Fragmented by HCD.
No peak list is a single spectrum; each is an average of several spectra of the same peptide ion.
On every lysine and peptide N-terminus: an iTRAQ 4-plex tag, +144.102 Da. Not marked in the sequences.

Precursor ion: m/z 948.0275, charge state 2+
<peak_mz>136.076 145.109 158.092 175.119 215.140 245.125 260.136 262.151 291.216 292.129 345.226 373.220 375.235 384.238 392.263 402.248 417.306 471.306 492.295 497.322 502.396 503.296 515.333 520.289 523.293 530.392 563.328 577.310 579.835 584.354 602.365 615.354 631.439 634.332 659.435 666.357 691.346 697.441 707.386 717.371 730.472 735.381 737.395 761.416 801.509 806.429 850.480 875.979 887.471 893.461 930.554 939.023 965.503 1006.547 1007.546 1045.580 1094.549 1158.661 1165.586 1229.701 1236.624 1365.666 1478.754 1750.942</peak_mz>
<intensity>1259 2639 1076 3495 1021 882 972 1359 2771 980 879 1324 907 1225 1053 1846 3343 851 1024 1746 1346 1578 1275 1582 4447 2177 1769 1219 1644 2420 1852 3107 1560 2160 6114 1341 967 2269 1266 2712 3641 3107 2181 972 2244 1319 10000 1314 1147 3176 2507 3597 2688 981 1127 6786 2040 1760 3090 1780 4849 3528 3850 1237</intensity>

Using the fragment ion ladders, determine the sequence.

The precursor's neutral mass is 1894.040 Da, given m/z 948.0275 and charge 2+.

Here is the y series, read from the C-terminus and starting from water plus a proton (19.018):
y1 175.119: +156.101 = R
y2 262.151: +87.032 = S
y3 375.235: +113.084 = L/I
y4 503.296: +128.061 = Q
y5 666.357: +163.061 = Y
y6 737.395: +71.038 = A
y7 850.480: +113.085 = L/I
y8 965.503: +115.023 = D
y9 1094.549: +129.046 = E
y10 1165.586: +71.037 = A
y11 1236.624: +71.038 = A
y12 1365.666: +129.042 = E
y13 1478.754: +113.088 = L/I
How far from the last y ion to MH+? 416.29 = K(+144.10) with the terminal +144.10

b-ion ladder, read starting at the N-terminus, from a single proton (1.007):
b1 417.306: +416.299 = K(+144.10) with the terminal +144.10
b2 530.392: +113.086 = L/I
b3 659.435: +129.043 = E
b4 730.472: +71.037 = A
b5 801.509: +71.037 = A
b6 930.554: +129.045 = E
b7 1045.580: +115.026 = D
b8 1158.661: +113.081 = L/I
b9 1229.701: +71.040 = A

Calculated mass 1894.040 Da; matched peptide KLEAAEDIAYQLSR. Telling L from I takes more than these masses.

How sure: 99%
Annotation:
- imm(Y), 136.076
- cleaved tag, 145.109
- y1-NH3, 158.092
- y1, 175.119
- y2-NH3, 245.125
- y2, 262.151
- internal YQ, 292.129
- y3, 375.235
- b1, 417.306
- a2, 502.396
- y4, 503.296
- b7++, 523.293
- b2, 530.392
- b8++, 579.835
- b9++, 615.354
- a3, 631.439
- b3, 659.435
- y5, 666.357
- b4, 730.472
- y6, 737.395
- b5, 801.509
- y7, 850.480
- b6, 930.554
- precursor-H2O++, 939.023
- y8, 965.503
- b7, 1045.580
- y9, 1094.549
- b8, 1158.661
- y10, 1165.586
- b9, 1229.701
- y11, 1236.624
- y12, 1365.666
- y13, 1478.754